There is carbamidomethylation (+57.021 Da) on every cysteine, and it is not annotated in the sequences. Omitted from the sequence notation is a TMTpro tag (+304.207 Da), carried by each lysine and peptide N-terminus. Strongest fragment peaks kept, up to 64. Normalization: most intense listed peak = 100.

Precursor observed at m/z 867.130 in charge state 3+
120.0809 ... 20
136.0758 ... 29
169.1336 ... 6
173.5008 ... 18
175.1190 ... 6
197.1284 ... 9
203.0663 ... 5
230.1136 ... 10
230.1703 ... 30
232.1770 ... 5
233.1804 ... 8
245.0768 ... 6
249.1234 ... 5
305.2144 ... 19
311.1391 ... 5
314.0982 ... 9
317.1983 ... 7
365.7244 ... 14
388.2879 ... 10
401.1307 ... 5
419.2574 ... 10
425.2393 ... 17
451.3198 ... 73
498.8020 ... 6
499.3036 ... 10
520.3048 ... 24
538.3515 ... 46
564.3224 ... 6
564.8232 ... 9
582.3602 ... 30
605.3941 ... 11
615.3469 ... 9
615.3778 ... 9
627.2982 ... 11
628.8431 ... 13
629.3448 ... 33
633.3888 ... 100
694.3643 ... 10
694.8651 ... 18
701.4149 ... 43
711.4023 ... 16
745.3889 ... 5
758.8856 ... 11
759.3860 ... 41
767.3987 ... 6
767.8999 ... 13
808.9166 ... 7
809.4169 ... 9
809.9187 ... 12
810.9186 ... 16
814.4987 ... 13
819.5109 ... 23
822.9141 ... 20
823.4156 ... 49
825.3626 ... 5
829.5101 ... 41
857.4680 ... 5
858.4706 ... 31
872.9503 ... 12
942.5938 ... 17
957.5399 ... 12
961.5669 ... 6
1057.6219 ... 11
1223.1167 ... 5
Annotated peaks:
y1: 451.3198
y2: 538.3515
y3: 701.4149
y4: 814.4987
y5: 961.5669
b1: 419.2574
b2: 520.3048
b3: 633.3888
b5: 829.5101
b6: 942.5938
b7: 1057.6219
b3-H2O: 615.3778
a3: 605.3941
internal-PV-CO: 169.1336
internal-PV: 197.1284
internal-DS: 203.0663
internal-DE: 245.0768
internal-YF: 311.1391
internal-PVLD: 425.2393
internal-PVLDSD: 627.2982
imm F: 120.0809
imm Y: 136.0758
cleaved tag: 305.2144
Hits:
- NTLPVLDSDESYFLYSK (confidence 99%)
Molecular formula: C107[13C]14H185N21[15N]4O37; Explained intensity: 48%; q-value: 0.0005; Residues the ladder does not order: P4-V5, S8-Y12

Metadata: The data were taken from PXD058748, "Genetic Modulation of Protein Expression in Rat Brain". Species of origin: Rattus norvegicus. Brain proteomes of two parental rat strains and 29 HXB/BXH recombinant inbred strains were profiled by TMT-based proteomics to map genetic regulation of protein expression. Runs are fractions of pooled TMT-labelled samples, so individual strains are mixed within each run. Experimental condition: material: whole brain. The protease used was trypsin. Spectra were acquired by HCD fragmentation; the instrument was Orbitrap Fusion.